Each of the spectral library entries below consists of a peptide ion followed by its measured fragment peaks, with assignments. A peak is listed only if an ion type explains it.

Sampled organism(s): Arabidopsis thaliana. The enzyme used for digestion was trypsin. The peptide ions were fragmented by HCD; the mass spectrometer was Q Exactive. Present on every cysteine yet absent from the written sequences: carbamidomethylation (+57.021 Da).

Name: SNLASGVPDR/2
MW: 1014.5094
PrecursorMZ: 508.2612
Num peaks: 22
72.0814 25 imm V
86.0969 52 imm L/I
88.0398 5 imm D
112.0872 3 imm R-NH3
157.1335 11 int. LA-CO
174.0871 7 a(2)
175.1189 43 y(1)
184.0714 3 b(2)-H2O
185.0561 15 b(2)-NH3
185.1280 6 int. LA
202.0821 100 b(2)
287.1711 6 a(3)
298.1393 4 b(3)-NH3
315.1654 17 b(3)
341.1791 4 int. SGVP
370.1724 20 y(3)-NH3
387.1976 28 y(3)
486.2635 5 y(4)
543.2891 19 y(5)
630.3198 50 y(6)
701.3578 49 y(7)
814.4461 11 y(8)
P(correct): 0.99

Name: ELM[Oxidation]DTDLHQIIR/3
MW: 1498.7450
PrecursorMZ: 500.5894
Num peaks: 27
110.0715 87 imm H
158.0925 11 y(1)-NH3
175.1187 55 y(1)
189.0867 17 int. DT-CO
199.0706 17 int. DT-H2O
215.1391 54 a(2)
217.0813 8 int. DT
225.1233 10 b(2)-H2O
251.1496 22 int. LH
263.0698 17 int. M[Oxidation]D
266.1246 9 int. HQ
288.2025 20 y(2)
314.0991 10 int. DTD-H2O
332.1068 13 int. DTD
333.7059 63 y(5)++
372.1581 20 b(3)-H2O
381.7317 10 y(6)-NH3++
390.2470 26 y(6)++
401.2849 54 y(3)
489.2803 8 y(8)-H2O++
498.2819 13 y(8)++
512.3195 20 y(4)-NH3
529.3459 100 y(4)
555.7985 14 y(9)++
666.4047 74 y(5)
779.4852 17 y(6)
894.5067 26 y(7)
P(correct): 0.99